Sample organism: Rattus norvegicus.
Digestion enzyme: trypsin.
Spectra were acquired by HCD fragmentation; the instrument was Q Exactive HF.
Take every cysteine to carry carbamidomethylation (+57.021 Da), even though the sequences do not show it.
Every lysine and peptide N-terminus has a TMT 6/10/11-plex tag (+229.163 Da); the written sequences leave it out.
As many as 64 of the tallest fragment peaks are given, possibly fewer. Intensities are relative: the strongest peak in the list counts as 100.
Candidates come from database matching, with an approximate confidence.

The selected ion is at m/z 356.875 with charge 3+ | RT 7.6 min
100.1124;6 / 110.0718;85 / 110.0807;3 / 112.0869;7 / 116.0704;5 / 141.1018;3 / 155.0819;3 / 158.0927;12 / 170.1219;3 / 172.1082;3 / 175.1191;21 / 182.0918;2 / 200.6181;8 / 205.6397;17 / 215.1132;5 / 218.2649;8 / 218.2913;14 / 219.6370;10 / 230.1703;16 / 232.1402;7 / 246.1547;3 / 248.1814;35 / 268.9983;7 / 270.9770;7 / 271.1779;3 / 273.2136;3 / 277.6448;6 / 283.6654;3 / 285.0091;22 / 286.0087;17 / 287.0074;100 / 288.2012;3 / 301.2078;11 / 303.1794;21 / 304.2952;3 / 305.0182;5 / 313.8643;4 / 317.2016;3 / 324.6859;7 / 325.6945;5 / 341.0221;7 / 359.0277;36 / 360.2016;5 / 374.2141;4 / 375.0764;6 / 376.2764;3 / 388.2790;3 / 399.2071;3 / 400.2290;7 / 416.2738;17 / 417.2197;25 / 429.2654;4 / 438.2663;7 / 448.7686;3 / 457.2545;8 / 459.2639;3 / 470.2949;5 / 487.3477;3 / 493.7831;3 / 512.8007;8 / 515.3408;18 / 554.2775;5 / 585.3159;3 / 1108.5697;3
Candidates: {"SVVHGGAGR": 0.99}
Formula: C42[13C]4H78N15[15N]O13 | Bond coverage: 8 of 8 | Protein match: Oxysterols receptor LXR-beta (Nr1h2, Q62755) | Position in protein: 105-113 | Precursor neutral mass: 1067.603 Da | Stretches of unproven order: none
Assigned peaks: {"175.1191": "y1", "232.1402": "y2", "303.1794": "y3", "360.2016": "y4", "417.2197": "y5", "554.2775": "y6", "277.6448": "y6^2", "317.2016": "b1", "416.2738": "b2", "515.3408": "b3", "158.0927": "y1-NH3", "215.1132": "y2-NH3", "388.2790": "a2", "487.3477": "a3", "110.0718": "imm. H", "112.0869": "imm. R-NH3", "230.1703": "whole tag"}